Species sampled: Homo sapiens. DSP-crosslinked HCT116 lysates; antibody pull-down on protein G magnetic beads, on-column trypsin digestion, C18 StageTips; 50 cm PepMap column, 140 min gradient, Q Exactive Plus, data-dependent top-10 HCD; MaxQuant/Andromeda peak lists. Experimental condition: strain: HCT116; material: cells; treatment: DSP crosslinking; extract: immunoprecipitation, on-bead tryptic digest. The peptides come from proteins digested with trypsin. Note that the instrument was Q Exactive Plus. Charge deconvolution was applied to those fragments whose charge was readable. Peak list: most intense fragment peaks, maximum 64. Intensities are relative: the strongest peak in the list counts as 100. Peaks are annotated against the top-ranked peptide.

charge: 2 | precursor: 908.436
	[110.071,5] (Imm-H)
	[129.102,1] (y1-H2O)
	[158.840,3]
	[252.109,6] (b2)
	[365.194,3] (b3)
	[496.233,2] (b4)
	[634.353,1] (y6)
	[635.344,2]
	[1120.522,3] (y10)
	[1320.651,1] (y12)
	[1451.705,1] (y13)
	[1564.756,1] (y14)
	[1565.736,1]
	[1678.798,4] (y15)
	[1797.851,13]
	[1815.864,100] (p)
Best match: HNLMTVEQNN[+0.9840]GSSQKK
ID confidence: favoured, 70%
Other candidates: HNLMTVEQN[+0.9840]NGSSQKK (outside chance, 10%); HNLMTVEQ[+0.9840]NNGSSQKK (outside chance, 5%); none of these (outside chance, 15%)
Source protein: Serine/threonine-protein kinase PRP4 homolog (PRP4K, Q13523) | Residues: 611-626 | Protein's organism: Homo sapiens | Precursor neutral mass: 1814.857 Da